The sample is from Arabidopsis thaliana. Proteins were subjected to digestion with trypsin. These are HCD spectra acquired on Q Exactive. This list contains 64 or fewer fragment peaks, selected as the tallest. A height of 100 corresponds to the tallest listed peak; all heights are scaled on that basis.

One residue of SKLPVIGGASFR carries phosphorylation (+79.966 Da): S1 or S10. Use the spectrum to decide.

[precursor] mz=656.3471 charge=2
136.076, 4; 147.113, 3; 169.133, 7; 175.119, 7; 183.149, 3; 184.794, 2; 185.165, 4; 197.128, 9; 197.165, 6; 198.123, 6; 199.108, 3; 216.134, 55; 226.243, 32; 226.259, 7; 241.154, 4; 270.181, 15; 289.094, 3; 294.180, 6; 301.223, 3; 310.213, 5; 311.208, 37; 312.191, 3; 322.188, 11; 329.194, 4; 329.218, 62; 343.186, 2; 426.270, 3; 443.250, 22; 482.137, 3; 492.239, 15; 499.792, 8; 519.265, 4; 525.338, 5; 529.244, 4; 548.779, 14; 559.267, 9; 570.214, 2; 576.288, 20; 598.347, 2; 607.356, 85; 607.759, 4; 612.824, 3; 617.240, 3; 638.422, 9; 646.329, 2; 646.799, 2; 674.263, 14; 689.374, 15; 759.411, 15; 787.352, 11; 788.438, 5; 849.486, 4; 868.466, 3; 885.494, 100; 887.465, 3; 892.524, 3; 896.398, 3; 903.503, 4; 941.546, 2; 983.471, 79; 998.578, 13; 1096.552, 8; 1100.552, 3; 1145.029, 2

SKLPVIGGAS(+79.97)FR, with S10 as the site. When tested against b2 at 216.134, b3 at 329.218 and y9 at 983.471, the placement at S10 holds and the placement at S1 does not.

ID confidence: 99%
Marked peaks:
885.494  y9-H3PO4
607.356  precursor-H3PO4 2+
983.471  y9
329.218  b3
216.134  b2
311.208  b3-H2O
443.250  y9-H3PO4 2+
576.288  y6-H3PO4
689.374  y7-H3PO4
492.239  y9 2+
270.181  int VIG
548.779  y10 2+
674.263  y6
998.578  y10-H3PO4
787.352  y7
322.188  y2
638.422  b6
197.128  int PV
499.792  y10-H3PO4 2+
1096.552  y10
169.133  int PV-CO
175.119  y1
198.123  b2-H2O
788.438  y8-H3PO4
310.213  int LPV
525.338  b5
519.265  y5-H3PO4
612.824  y11 2+
312.191  b3-NH3
426.270  b4
892.524  b10-H3PO4
301.223  a3
617.240  y5
199.108  b2-NH3